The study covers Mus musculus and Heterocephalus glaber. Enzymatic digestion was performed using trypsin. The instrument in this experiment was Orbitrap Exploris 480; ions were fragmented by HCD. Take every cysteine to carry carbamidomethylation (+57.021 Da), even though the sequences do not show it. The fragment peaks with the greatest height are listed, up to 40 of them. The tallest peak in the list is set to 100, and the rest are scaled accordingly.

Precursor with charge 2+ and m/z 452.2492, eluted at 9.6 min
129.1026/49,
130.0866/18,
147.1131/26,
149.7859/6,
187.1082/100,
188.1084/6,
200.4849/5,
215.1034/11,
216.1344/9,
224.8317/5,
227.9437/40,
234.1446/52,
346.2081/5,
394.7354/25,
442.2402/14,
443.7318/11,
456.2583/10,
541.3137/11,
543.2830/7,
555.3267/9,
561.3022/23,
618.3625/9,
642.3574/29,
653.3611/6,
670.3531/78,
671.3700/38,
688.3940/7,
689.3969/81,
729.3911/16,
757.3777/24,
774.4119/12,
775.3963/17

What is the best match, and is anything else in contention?
1) DVARVESK, 99%

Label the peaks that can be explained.
y1 at 147.1131, y2 at 234.1446, y5 at 618.3625, y6 at 689.3969, y7(2+) at 394.7354, b2 at 215.1034, b4 at 442.2402, b5 at 541.3137, b6 at 670.3531, b7 at 757.3777, y1-H2O at 129.1026, y1-NH3 at 130.0866, y2-H2O at 216.1344, a2 at 187.1082, a6 at 642.3574, a7 at 729.3911, precursor-NH3(2+) at 443.7318, internal ARVE at 456.2583

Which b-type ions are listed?
b2, b4, b5, b6 and b7.